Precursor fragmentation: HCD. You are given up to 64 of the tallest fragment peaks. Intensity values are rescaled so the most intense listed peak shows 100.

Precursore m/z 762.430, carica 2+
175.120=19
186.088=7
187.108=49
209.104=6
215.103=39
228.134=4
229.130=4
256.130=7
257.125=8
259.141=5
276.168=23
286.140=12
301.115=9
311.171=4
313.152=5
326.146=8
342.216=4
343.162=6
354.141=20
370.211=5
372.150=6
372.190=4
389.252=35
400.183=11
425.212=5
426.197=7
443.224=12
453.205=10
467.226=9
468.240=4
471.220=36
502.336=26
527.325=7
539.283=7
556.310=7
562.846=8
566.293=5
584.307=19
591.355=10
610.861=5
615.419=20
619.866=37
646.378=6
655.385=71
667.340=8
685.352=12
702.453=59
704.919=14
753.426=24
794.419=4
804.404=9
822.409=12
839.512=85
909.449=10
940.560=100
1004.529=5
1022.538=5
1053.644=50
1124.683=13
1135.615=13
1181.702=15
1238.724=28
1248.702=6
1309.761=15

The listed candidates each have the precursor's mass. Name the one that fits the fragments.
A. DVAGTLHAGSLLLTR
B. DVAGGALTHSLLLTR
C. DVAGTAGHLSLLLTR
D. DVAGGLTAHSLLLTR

B. Matched b and y ions stand at 21 for A, 31 for B, 21 for C and 26 for D.

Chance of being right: 99%
Annotation: 175.12 = y1, 276.17 = y2, 389.25 = y3, 502.34 = y4, 615.42 = y5, 702.45 = y6, 839.51 = y7, 940.56 = y8, 1053.64 = y9, 527.33 = y9++, 1124.68 = y10, 562.85 = y10++, 1181.70 = y11, 591.36 = y11++, 1238.72 = y12, 619.87 = y12++, 1309.76 = y13, 655.39 = y13++, 704.92 = y14++, 215.10 = b2, 286.14 = b3, 343.16 = b4, 400.18 = b5, 471.22 = b6, 584.31 = b7, 685.35 = b8, 822.41 = b9, 909.45 = b10, 1022.54 = b11, 1135.62 = b12, 1248.70 = b13, 259.14 = y2-NH3, 610.86 = y12-H2O++, 646.38 = y13-H2O++, 566.29 = b7-H2O, 667.34 = b8-H2O, 804.40 = b9-H2O, 187.11 = a2, 372.19 = a5, 443.22 = a6, 556.31 = a7, 794.42 = a9, 753.43 = prec-H2O++, 186.09 = internal AGG, 228.13 = internal VAG, 257.13 = internal AGGA, 326.15 = internal THS